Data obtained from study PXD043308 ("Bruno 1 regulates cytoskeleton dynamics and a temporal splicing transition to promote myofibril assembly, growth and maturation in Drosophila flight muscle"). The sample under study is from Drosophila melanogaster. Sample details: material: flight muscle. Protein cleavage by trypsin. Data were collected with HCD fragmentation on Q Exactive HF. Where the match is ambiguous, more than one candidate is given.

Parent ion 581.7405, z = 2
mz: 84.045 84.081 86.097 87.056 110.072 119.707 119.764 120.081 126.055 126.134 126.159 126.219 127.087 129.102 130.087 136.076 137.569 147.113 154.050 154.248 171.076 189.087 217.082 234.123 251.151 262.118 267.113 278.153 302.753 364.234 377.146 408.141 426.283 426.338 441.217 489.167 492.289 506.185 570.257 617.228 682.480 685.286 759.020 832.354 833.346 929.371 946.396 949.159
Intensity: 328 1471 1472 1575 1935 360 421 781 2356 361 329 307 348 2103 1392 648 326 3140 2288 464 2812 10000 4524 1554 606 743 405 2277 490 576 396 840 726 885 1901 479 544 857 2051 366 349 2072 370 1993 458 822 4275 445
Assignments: [(147.113, "y1 +K"), (278.153, "y2 +M"), (441.217, "y3 +Y"), (570.257, "y4 +E"), (685.286, "y5 +D"), (832.354, "y6 +F"), (946.396, "y7 +N"), (217.082, "b2 +SE"), (129.102, "y1-H2O"), (130.087, "y1-NH3"), (929.371, "y7-NH3"), (189.087, "a2"), (234.123, "internal NF-CO"), (262.118, "internal NF"), (377.146, "internal NFD"), (408.141, "internal DEY"), (506.185, "internal ENFD"), (84.045, "imm. E-H2O"), (84.081, "imm. K-NH3"), (87.056, "imm. N"), (120.081, "imm. F"), (136.076, "imm. Y")]
Possible sequences:
1. SENFDEYMK | 99%
PTMs: none
Elemental formula: C50H71N11O19S
Share of listed intensity explained: 69%
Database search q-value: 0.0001
Taxon: Drosophila melanogaster
Precursor neutral mass: 1161.466 Da